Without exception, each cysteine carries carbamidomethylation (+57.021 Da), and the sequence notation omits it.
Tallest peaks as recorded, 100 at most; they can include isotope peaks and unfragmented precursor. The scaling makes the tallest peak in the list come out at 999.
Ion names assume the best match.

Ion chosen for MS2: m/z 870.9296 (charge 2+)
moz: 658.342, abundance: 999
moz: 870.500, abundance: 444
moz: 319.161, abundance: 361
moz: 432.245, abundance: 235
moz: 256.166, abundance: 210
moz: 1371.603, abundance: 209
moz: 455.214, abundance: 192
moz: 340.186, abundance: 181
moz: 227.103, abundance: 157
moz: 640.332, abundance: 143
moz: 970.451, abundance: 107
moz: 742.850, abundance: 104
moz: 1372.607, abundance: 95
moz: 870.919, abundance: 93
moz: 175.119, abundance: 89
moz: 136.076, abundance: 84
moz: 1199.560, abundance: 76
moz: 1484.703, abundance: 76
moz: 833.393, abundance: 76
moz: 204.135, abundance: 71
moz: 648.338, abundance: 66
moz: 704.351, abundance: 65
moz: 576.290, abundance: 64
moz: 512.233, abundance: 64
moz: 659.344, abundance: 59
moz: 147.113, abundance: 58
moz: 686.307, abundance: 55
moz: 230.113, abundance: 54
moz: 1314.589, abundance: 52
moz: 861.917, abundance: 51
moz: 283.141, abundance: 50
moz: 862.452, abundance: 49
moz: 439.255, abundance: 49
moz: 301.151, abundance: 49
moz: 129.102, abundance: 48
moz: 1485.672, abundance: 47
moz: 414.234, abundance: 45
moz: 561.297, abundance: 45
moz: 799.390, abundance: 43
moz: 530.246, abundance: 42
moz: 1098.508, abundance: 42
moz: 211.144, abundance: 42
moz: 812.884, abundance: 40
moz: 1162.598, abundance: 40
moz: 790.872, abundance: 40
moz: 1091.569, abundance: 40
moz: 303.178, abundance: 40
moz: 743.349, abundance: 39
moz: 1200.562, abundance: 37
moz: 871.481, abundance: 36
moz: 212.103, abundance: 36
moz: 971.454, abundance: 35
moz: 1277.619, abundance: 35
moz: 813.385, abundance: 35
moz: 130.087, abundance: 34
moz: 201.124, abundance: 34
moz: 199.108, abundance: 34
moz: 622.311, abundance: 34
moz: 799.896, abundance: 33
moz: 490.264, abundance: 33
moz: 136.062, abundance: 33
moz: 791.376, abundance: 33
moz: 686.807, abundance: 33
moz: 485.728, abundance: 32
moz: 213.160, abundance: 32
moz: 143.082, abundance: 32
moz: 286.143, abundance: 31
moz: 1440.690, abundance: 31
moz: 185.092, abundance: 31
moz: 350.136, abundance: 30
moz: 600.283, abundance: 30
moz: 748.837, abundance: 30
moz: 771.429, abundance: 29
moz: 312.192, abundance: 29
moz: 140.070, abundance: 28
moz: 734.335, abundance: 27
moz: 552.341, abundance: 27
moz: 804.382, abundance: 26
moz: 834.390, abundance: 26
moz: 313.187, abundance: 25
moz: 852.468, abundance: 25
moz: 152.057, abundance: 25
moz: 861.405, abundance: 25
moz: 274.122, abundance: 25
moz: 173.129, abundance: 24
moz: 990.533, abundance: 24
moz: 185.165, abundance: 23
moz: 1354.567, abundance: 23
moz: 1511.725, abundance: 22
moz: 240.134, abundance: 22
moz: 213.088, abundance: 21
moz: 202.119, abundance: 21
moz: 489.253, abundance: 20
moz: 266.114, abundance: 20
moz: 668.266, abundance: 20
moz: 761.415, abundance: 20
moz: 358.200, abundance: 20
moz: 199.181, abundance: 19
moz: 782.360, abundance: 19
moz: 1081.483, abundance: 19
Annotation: 870.919 = prec 2+, 136.076 = Imm-Y, 648.338 = y7, 147.113 = y1, 230.113 = b2, 861.917 = prec-H2O 2+, 283.141 = b3-H2O, 862.452 = y9, 301.151 = b3, 129.102 = y1-H2O, 561.297 = y6, 1162.598 = y12, 1091.569 = y11, 212.103 = b2-H2O, 1277.619 = y13, 130.087 = y1-NH3, 201.124 = y2-NH3, 490.264 = y5, 1440.690 = y14, 990.533 = y10, 1511.725 = y15, 213.088 = b2-NH3, 202.119 = a2, 761.415 = y8
Candidate: QTAYDATQTISAANSAK (confident)
Formula: C72H117N21O29; Precursor mass error: +6.9 ppm; Share of listed intensity explained: 15%; Backbone bonds with an ion: 12 of 16; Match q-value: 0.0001; Taxon: Caenorhabditis elegans; Residues the ladder does not order: Q1-T2, A13-A16
Likely also present: AAILGDTQHEQSWQR/2 at m/z 870.43, with 143.082 = b2, 175.119 = y1, 256.166 = b3, 303.178 = y2, 489.253 = y3, 576.290 = y4, 704.351 = y5, 833.393 = y6, 970.451 = y7, 1098.508 = y8, 1199.560 = y9, 1314.589 = y10, 1371.603 = y11

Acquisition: Species in the dataset: Caenorhabditis elegans and Homo sapiens. Peptides were produced with trypsin as the protease. How were the spectra acquired? On Q Exactive HF, using HCD.